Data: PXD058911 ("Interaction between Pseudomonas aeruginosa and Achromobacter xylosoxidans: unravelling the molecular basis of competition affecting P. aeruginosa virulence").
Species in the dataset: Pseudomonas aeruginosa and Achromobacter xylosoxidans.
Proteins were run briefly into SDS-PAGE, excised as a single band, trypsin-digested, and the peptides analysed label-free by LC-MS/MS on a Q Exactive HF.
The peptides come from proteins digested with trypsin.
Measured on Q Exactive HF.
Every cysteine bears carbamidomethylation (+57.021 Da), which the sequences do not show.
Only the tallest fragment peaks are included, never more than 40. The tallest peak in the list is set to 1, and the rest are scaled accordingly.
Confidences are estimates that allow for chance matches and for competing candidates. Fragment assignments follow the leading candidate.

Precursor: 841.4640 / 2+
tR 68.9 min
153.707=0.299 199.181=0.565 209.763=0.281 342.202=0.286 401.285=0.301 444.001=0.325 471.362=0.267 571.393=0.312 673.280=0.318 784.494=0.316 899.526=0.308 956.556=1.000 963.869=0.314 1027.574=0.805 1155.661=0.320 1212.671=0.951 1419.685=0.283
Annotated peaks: 199.181 a2 | 342.202 b3 | 401.285 y3 | 571.393 y5 | 784.494 y7 | 899.526 y8 | 956.556 y9 | 1027.574 y10 | 1155.661 y11 | 1212.671 y12
Sequence: LLDQGQAGDNVGILLR
Estimated confidence: 99%
Calculated mass: 1680.9159 Da
Error: -1.4 ppm
Cleavages seen: 9 of 15
Source protein: Elongation factor Tu (tuf, A0A109XX44)
Location: 267-282
Species: Alcaligenes xylosoxydans